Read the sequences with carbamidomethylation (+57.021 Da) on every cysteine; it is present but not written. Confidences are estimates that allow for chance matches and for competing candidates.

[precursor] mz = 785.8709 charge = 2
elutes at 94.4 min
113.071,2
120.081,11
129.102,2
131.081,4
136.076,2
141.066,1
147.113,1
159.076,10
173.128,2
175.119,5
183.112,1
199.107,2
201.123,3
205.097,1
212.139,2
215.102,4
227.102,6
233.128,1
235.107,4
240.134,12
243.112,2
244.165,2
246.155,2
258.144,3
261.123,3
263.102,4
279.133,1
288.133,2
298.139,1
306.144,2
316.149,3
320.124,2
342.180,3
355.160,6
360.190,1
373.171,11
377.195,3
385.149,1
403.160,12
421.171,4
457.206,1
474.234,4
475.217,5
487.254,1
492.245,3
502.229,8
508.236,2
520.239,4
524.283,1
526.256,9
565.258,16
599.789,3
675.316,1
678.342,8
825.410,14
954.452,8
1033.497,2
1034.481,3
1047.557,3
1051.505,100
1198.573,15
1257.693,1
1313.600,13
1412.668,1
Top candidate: GTVDFPEFLGMMAR
Match confidence: 99%
Molecular formula: C70H107N17O20S2 | Precursor error: -3.0 ppm | Bond coverage: 12 of 13 | Neutral mass: 1569.727 Da | Residues the ladder does not order: G1-T2
Fragment ions: F immonium = 120.081; a2 = 131.081; b2-H2O = 141.066; b2 = 159.076; internal TV-CO = 173.128; y1 = 175.119; internal TV-H2O = 183.112; internal PE-CO = 199.107; internal TV = 201.123; internal VD = 215.102; internal PE = 227.102; internal DF-CO = 235.107; b3-H2O = 240.134; y2 = 246.155; b3 = 258.144; internal DF = 263.102; internal TVD-H2O = 298.139; internal TVD = 316.149; b4-H2O = 355.160; b4 = 373.171; y3 = 377.195; internal PEFL = 487.254; a5 = 492.245; b5-H2O = 502.229; y4 = 508.236; b5 = 520.239; y9++ = 526.256; y5 = 565.258; y10++ = 599.789; internal PEFLGM = 675.316; y6 = 678.342; y7 = 825.410; y8 = 954.452; y9-H2O = 1033.497; y9-NH3 = 1034.481; y9 = 1051.505; y10 = 1198.573; y11 = 1313.600; y12 = 1412.668

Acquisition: Sampled organism(s): Homo sapiens. Conditions of this sample: material: saliva; clinical group: healthy; fraction: 7. Fragmentation type: HCD.